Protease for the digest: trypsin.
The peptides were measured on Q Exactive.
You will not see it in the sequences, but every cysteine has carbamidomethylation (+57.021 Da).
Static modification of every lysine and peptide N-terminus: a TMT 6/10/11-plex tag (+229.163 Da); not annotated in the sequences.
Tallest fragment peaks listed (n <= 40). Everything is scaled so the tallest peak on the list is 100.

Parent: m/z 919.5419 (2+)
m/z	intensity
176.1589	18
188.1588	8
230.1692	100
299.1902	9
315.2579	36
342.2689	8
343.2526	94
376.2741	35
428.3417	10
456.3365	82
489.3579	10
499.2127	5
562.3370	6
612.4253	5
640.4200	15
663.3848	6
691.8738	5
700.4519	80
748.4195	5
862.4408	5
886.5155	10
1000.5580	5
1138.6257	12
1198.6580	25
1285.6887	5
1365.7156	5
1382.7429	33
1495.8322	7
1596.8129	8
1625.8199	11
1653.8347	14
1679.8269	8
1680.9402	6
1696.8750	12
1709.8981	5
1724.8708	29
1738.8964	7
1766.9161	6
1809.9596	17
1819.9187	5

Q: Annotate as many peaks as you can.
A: whole tag (230.1692); a1 (315.2579); b1 (343.2526); y1 (376.2741); a2 (428.3417); b2 (456.3365); y2 (489.3579); internal PTNGE (499.2127); a4 (612.4253); b4 (640.4200); y11^2 (691.8738); y4 (700.4519); y12^2 (748.4195); y6 (886.5155); y7 (1000.5580); b9 (1138.6257); y9 (1198.6580); y10 (1285.6887); y11-NH3 (1365.7156); y11 (1382.7429); y12 (1495.8322)

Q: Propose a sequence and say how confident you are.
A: {"ILPSPTNGEPNLK": "99%"}

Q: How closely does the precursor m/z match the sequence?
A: The mass error is -1.2 ppm, as the calculated m/z is 919.5430.

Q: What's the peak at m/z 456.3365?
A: What appears at m/z 456.3365 is b2, namely the first 2 residues (IL), charge 1+.